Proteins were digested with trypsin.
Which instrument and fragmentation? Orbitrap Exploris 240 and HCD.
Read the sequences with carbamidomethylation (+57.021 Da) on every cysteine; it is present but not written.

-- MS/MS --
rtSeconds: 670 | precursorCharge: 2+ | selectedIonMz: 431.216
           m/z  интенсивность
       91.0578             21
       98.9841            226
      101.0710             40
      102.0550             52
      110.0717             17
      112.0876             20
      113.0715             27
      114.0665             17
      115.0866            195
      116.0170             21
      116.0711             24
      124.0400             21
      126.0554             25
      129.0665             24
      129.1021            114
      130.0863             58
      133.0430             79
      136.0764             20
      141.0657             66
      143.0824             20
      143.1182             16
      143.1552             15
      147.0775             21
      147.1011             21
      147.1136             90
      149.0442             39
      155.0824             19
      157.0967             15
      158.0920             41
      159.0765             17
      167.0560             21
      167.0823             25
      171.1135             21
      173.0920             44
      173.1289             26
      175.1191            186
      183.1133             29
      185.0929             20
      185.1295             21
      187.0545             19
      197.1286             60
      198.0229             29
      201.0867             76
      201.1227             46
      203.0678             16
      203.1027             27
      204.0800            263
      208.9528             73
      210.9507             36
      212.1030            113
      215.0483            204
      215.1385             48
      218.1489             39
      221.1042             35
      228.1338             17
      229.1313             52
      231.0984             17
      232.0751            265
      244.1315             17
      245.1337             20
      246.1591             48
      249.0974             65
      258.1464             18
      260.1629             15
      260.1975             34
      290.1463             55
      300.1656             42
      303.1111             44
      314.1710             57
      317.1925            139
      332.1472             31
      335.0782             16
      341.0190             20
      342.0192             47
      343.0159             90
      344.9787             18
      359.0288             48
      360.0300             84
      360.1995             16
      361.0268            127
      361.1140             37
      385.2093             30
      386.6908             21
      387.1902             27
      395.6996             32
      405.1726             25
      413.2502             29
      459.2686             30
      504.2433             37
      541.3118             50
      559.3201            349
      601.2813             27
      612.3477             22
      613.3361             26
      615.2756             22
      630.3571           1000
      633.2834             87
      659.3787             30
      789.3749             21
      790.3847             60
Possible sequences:
1) ACAELAAR (confidence 99%)
Molecular formula: C34H60N12O12S
Theoretical neutral mass: 860.4174 Da
Bonds covered: 6 of 7
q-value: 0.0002
Residues whose order the peaks leave open: E4-L5
Peak annotations:
102.0550 → immonium E
112.0876 → immonium R-NH3
115.0866 → internal AA-CO
133.0430 → immonium C(cam)
143.0824 → internal AA
158.0920 → y_1-NH3
173.0920 → internal AE-CO
175.1191 → y_1
185.1295 → internal LA
201.0867 → internal AE
204.0800 → a_2
229.1313 → y_2-NH3
232.0751 → b_2
246.1591 → y_2
300.1656 → y_3-NH3
303.1111 → b_3
314.1710 → internal AEL
317.1925 → y_3
385.2093 → internal AELA
386.6908 → y_7-H2O^2+
387.1902 → y_7-NH3^2+
395.6996 → y_7^2+
413.2502 → y_4-NH3
541.3118 → y_5-H2O
559.3201 → y_5
612.3477 → y_6-H2O
613.3361 → y_6-NH3
630.3571 → y_6
790.3847 → y_7
Probable second peptide in the scan: AGVEVDDR, 2+, precursor 430.71. Ions: b_2 129.0665, b_3 228.1338, y_2 290.1463, y_3 405.1726, y_4 504.2433, y_5 633.2834, y_7 789.3749